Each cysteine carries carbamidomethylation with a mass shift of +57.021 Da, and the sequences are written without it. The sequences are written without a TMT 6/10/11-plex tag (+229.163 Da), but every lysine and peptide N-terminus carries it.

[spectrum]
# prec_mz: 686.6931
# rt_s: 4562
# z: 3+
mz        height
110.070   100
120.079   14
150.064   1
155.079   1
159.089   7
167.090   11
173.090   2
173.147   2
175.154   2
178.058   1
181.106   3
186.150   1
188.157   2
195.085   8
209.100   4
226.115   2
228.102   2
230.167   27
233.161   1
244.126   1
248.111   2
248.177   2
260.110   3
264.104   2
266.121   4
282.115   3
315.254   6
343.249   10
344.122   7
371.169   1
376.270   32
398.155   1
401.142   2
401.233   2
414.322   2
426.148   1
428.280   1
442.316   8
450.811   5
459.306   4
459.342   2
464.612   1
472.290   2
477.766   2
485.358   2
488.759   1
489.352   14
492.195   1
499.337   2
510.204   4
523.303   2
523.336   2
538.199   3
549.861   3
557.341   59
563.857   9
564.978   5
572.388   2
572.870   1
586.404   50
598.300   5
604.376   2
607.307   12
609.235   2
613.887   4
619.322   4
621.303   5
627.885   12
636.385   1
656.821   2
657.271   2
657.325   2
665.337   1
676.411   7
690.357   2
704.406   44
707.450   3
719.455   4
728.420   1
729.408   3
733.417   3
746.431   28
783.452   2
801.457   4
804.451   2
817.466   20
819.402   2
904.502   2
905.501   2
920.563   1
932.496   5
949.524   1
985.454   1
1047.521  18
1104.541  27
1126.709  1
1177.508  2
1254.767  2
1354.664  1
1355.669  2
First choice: LVDFPMDGHACPLK (99%)
Calculated mass: 2057.0844 Da
Bond coverage: 13 of 13
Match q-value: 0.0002
Protein's organism: Mus musculus
Measured neutral mass: 2057.057 Da
Order not shown by the fragments: none
Assignments:
376.270 y1
489.352 y2
586.404 y3
746.431 y4
817.466 y5
477.766 y6++
1354.664 y10
343.249 b1
442.316 b2
557.341 b3
704.406 b4
801.457 b5
932.496 b6
1047.521 b7
1104.541 b8
621.303 b9++
656.821 b10++
728.420 y4-H2O
729.408 y4-NH3
783.452 b5-H2O
315.254 a1
414.322 a2
676.411 a4
904.502 a6
167.090 int GH-CO
181.106 int HA-CO
195.085 int GH
209.100 int HA
266.121 int GHA
344.122 int PMD
371.169 int CPL
401.142 int PMDG
426.148 int GHAC
538.199 int PMDGH
609.235 int PMDGHA
110.070 immonium H
120.079 immonium F
230.167 cleaved tag
657.325 b10++ 13C
1355.669 y10 13C
Another precursor seems to contribute: EIM[Oxidation]AEDDQVFLM[Oxidation]K [z=3] - b2 472.290, y2 523.303, b3 619.322, y3 636.385, b4 690.357, b5 819.402, b8 1177.508

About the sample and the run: The sample material stems from Mus musculus. The sample: run type: fraction series; material: striatum; mixed conditions: vehicle + L-dopa and sitagliptin + L-dopa; fraction: fraction 09. Digestion: trypsin. Data were collected with HCD fragmentation on Orbitrap Exploris 240.